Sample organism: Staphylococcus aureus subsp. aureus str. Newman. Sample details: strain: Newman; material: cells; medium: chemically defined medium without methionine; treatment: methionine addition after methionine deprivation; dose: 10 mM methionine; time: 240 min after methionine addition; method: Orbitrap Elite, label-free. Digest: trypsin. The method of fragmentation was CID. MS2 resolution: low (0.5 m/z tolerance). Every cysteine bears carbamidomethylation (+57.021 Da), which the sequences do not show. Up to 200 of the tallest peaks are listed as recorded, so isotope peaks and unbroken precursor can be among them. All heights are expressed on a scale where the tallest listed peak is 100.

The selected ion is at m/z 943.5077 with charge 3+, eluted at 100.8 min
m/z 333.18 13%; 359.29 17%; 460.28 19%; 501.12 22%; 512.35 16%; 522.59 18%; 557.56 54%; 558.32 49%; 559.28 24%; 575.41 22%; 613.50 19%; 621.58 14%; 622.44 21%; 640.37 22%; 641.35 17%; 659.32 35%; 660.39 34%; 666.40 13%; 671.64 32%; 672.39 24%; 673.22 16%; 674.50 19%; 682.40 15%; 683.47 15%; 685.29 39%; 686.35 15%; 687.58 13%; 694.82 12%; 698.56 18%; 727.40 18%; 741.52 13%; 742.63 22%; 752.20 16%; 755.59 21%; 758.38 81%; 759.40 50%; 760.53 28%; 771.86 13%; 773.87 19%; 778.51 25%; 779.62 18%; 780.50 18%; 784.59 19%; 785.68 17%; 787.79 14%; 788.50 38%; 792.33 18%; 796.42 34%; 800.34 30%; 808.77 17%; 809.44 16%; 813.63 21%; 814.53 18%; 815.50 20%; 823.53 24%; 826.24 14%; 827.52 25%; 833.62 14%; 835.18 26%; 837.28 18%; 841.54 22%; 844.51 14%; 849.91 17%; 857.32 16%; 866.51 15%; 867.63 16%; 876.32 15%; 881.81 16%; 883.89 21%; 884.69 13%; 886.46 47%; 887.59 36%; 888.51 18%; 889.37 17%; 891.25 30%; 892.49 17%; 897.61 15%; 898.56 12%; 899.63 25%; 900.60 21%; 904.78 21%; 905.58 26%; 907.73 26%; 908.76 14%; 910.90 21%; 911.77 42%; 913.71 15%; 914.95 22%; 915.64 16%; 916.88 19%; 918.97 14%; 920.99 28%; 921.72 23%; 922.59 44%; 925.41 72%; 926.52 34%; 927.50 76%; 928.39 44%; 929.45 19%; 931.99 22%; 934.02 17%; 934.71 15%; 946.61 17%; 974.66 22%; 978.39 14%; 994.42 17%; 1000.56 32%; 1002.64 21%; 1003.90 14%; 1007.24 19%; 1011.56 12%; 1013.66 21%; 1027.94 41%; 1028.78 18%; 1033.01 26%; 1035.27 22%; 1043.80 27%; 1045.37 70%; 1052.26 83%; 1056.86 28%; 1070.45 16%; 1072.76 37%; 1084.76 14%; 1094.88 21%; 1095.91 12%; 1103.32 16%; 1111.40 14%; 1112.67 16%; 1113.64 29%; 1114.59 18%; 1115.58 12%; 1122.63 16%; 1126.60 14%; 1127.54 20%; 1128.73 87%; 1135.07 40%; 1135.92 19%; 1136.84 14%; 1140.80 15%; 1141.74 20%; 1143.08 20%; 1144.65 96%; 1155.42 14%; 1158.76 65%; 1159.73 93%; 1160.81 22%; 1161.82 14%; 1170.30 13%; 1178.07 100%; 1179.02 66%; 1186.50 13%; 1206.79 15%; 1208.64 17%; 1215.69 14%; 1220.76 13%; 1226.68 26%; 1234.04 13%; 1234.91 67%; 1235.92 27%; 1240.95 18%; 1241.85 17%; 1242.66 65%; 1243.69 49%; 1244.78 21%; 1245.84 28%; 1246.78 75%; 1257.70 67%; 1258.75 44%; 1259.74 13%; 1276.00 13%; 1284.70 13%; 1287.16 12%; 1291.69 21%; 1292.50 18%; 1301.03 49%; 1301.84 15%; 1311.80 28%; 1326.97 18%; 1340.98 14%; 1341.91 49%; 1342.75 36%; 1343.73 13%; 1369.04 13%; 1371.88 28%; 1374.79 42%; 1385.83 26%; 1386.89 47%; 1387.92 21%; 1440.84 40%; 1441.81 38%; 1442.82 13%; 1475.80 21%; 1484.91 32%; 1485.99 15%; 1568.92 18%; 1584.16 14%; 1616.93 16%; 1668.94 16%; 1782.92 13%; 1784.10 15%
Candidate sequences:
1. MGGNTVTVQNLEVVQ(+0.98)VDTENKVILVK: outside chance, 25%
2. MGGNTVTVQN(+0.98)LEVVQVDTENKVILVK: outside chance, 20%
3. MGGNTVTVQ(+0.98)NLEVVQVDTENKVILVK: outside chance, 15%
4. MGGNTVTVQNLEVVQVDTEN(+0.98)KVILVK: outside chance, 10%
5. other: outside chance, 30%
Precursor neutral mass: 2827.501 Da
Assigned peaks under the best match: 359.29: y_3 +LVK; 813.63: y_7; 1043.80: y_9 +TE; 1158.76: y_10 +D; 1257.70: y_11 +V; 1386.89: y_12 +Q(+0.98); 1035.27: y_18++; 1084.76: y_19++ +V; 1135.07: y_20++ +T; 1002.64: b_10; 1341.91: b_25++; 1258.75: y_11 isotope; 1387.92: y_12 isotope